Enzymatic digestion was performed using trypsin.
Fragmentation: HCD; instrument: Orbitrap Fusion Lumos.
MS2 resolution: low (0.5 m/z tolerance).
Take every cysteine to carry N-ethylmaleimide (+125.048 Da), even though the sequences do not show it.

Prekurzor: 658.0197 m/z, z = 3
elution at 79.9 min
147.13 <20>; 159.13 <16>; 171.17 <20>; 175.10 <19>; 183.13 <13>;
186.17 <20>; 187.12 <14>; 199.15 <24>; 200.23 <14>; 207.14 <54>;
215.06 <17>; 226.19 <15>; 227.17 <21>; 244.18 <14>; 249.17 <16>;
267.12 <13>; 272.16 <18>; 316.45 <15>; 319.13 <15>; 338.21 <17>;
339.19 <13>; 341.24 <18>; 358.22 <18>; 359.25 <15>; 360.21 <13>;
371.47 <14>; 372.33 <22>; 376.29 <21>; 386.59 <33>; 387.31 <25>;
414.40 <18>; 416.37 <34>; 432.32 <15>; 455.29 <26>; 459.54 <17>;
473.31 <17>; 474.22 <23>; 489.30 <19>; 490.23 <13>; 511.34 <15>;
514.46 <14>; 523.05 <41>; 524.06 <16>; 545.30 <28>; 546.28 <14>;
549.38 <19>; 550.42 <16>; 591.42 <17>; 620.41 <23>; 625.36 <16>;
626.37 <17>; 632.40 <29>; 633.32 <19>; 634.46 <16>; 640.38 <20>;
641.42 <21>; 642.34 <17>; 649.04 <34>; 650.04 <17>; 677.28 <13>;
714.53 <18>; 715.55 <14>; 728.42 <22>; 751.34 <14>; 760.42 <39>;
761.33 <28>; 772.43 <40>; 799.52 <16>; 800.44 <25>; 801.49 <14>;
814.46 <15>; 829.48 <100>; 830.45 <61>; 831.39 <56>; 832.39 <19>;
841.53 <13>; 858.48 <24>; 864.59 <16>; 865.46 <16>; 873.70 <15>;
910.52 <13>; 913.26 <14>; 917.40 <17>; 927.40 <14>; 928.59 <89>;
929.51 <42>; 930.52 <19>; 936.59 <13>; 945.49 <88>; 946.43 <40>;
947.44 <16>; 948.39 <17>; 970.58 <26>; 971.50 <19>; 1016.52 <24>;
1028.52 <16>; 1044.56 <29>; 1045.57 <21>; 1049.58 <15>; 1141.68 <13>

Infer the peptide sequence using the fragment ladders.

At charge 3+, a precursor m/z of 658.0197 gives a neutral mass of 1971.037 Da.

y series, read from the C-terminus, beginning at water plus a proton (19.018):
y1 147.13: +128.11 = K/Q
y3 376.29: +229.16 = tentatively D + N, or K/Q + T, order unknown
y4 489.30: +113.01 = L/I
y6 772.43: +283.13 = tentatively P + W, order unknown
y7 829.48: +57.05 = G
y8 928.59: +99.11 = V
y10 1141.68: +213.09 = tentatively G + R, or N + V, order unknown
What remains between the final y ion and the whole peptide (MH+)? 830.36 = residues not identified by this step

b series from the N-terminal end, starting value H+ (1.007):
b ion 199.15: +198.14 = tentatively P + T, or V + V, order unknown
b ion 474.22: +275.07 = tentatively F + K/Q, or K/Q + M(+15.99), order unknown
b ion 545.30: +71.08 = A
b ion 632.40: +87.10 = S
b ion 760.42: +128.02 = K/Q
b ion 945.49: +185.07 = tentatively A + N, or G + K/Q, order unknown
b ion 1044.56: +99.07 = V

Given the precursor mass, the b ion at 760.42 and the y ion at 1141.68 break bonds that are 70.95 apart: A
Given the precursor mass, the b ion at 945.49 and the y ion at 1141.68 break bonds that are 114.12 apart: N

What the steps support is [198.14 Da][275.07 Da]AS(K/Q)ANVVG[283.13 Da]L[229.16 Da](K/Q); they leave the rest open. Each L may be isoleucine.

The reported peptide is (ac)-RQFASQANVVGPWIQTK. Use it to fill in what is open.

The gap of 198.14 is (ac)-R, calculated 198.112.
The gap of 275.07 is QF, calculated 275.127.
The gap of 283.13 is PW, calculated 283.132.
The gap of 229.16 is QT, calculated 229.106.
The whole peptide comes to 1971.033 Da, against 1971.037 measured.

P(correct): 85%
Annotation:
ion	m/z
y1	147.13
imm W	159.13
a1	171.17
b1	199.15
y3-H2O	358.22
y3	376.29
b7^2+	416.37
b8^2+	473.31
b3	474.22
y4	489.30
b9^2+	523.05
b4	545.30
b5	632.40
y13^2+	714.53
b6	760.42
y6	772.43
b7-NH3 or y15-H2O^2+	814.46
y7	829.48
y7 isotope	830.45
y8	928.59
y8 isotope	929.51
b8	945.49
b8 isotope	946.43
b9	1044.56
b9 isotope	1045.57
y10	1141.68